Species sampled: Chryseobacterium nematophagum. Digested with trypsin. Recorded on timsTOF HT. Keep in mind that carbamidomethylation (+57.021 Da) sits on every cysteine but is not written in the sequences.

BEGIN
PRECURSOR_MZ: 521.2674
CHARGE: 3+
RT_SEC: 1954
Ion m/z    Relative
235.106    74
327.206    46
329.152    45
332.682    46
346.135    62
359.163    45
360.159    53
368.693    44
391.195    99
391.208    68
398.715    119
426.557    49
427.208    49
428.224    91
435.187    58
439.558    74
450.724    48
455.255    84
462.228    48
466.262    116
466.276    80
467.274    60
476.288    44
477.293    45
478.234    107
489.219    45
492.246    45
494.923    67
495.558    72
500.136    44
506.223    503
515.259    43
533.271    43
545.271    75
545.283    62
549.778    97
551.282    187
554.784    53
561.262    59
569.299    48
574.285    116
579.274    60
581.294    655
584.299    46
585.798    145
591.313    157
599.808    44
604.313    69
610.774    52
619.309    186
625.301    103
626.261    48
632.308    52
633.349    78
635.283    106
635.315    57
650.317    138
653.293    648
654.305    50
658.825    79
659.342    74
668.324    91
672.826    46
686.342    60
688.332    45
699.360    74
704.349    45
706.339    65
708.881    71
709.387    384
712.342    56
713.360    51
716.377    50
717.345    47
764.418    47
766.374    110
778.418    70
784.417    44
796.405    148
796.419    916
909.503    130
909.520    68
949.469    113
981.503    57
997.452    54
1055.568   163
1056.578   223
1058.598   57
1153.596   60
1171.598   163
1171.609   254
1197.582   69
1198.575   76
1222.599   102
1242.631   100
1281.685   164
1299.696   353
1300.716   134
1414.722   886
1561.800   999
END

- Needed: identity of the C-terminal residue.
  Lysine [K].

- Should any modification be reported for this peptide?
  None.

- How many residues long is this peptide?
  Length: 13 residues.

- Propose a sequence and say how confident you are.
  FDKDFISKDTFAK
Posterior probability: 0.99
Runners-up: none

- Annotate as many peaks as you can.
  235.106 a2+
391.195 b3+
398.715 y7++
427.208 b7++
435.187 int DTFA
455.255 y8++
466.262 y4+
476.288 int FISK
492.246 int KDTF
506.223 b4+
515.259 precursor-H2O+++
581.294 y5+
625.301 a5+
635.283 b5-H2O+
653.293 b5+
672.826 b11++
709.387 y6+
766.374 b6+
778.418 y7-H2O+
796.419 y7+
909.503 y8+
981.503 b8+
1056.578 y9+
1153.596 y10-H2O+
1171.598 y10+
1197.582 b10+
1198.575 b10+ M+1
1281.685 y11-H2O+
1299.696 y11+
1414.722 y12+